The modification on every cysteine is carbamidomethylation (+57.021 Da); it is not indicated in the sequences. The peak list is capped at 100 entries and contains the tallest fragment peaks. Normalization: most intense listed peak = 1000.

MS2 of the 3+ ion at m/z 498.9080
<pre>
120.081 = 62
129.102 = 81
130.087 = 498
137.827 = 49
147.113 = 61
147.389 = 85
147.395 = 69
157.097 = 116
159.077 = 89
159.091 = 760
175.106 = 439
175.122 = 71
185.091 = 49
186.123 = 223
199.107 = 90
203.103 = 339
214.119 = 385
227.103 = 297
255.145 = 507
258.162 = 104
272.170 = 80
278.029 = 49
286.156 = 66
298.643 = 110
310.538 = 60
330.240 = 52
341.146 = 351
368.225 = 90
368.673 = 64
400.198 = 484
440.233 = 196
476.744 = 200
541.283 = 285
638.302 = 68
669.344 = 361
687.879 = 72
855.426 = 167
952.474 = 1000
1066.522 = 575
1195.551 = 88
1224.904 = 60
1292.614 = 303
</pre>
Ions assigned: 175.12 [y1 +R], 440.23 [y3 +QH], 541.28 [y4 +T], 669.34 [y5 +Q], 855.43 [y6 +W], 952.47 [y7 +P], 476.74 [y7 2+], 1066.52 [y8 +N], 1195.55 [y9 +E], 1292.61 [y10 +P], 203.10 [b2 +TT], 638.30 [y10-NH3 2+], 185.09 [b2-H2O], 175.11 [a2], 199.11 [internal TP], 227.10 [internal PE], 341.15 [internal PEN], 159.09 [Imm-W]
Best candidate: TTPENPWQTQHR
Posterior probability: 99%
PTMs: none
Chemical formula: C64H95N21O21
Share of listed intensity explained: 62%
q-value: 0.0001
Protein match: RING-type E3 ubiquitin transferase (LOC113508705, A0A7E5X502)
Position in protein: 888-899
Protein's organism: Trichoplusia ni

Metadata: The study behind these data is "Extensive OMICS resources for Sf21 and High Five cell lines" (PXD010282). The study's record names Spodoptera frugiperda and Trichoplusia ni. Proteolysis was carried out with trypsin. Fragment peaks have been charge-reduced to 1+ wherever their charge could be determined.